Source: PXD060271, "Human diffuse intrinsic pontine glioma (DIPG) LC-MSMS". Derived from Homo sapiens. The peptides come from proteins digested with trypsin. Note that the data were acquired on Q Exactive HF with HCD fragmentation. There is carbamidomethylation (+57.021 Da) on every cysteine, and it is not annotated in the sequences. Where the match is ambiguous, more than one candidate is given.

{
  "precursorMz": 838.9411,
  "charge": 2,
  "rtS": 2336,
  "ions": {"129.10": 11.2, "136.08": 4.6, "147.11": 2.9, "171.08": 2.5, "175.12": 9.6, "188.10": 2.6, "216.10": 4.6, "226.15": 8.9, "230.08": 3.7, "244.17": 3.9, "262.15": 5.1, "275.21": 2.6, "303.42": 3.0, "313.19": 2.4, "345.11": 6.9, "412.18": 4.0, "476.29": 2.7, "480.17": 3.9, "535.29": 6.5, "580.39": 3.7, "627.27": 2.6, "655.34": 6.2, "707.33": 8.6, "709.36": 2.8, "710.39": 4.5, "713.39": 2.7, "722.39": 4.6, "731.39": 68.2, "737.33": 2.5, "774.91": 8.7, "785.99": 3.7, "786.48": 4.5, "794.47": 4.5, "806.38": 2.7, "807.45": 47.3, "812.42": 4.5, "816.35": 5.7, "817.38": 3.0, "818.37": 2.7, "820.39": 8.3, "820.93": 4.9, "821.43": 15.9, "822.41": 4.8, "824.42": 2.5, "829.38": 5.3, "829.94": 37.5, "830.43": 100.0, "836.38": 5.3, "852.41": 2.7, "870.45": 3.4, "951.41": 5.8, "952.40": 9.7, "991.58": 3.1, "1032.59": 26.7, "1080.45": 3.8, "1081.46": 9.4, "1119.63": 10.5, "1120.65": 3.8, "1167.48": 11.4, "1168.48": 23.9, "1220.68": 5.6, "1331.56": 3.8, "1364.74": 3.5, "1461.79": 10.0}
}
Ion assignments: y1 +R at 175.12, y2 +S at 262.15, y4 +TL at 476.29, y6 +PH at 710.39, y7 +P at 807.45, y9 +PK at 1032.59, y10 +S at 1119.63, y11 +T at 1220.68, y13 +GS at 1364.74, y14 +P at 1461.79, y14^2+ at 731.39, y15^2+ +S at 774.91, b2 +QS at 216.10, b9 at 870.45, y14-18^2+ at 722.39, b7-18 at 627.27, b9-18 at 852.41, a2 at 188.10, parent-18^2+ at 829.94, parent-17^2+ at 830.43, int PK at 226.15, int SPK at 313.19
Ranked matches:
1. QSPGSTSPKPPHTLSR (99%)
PTMs: none
Calculated monoisotopic mass: 1675.8642 Da
Precursor mass error: +2.1 ppm
Intensity explained: 61%
Bonds covered: 11 of 15
Taxon: Homo sapiens
Stretches of unproven order: G4-S5, P8-K9, P11-H12, T13-L14